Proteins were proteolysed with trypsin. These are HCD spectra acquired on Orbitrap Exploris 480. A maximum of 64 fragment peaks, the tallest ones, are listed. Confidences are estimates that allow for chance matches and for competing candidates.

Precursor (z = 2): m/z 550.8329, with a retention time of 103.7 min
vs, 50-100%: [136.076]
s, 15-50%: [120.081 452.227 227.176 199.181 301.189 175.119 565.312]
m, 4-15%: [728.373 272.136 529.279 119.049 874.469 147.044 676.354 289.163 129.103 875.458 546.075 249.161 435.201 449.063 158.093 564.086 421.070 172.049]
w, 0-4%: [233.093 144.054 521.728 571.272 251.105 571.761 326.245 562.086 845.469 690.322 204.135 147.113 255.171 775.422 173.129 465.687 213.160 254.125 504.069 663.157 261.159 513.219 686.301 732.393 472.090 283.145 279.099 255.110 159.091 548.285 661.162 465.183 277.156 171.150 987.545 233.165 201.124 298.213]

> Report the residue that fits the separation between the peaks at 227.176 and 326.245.
The difference is 99.069, which corresponds to valine (V), residue mass 99.068.

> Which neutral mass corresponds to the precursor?
Neutral mass = 2 × (m/z − 1.00728) = 1099.651 Da.

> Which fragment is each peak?
147.113 = y1; 204.135 = y2; 301.189 = y3; 529.279 = y5; 676.354 = y6; 775.422 = y7; 227.176 = b2; 326.245 = b3; 129.103 = y1-H2O; 199.181 = a2; 120.081 = Imm-F

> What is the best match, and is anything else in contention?
* ILVVFPMPGK [0.99]

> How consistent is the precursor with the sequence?
The theoretical m/z is 550.8305, which gives an error of +4.4 ppm.

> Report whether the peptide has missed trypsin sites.
It has none.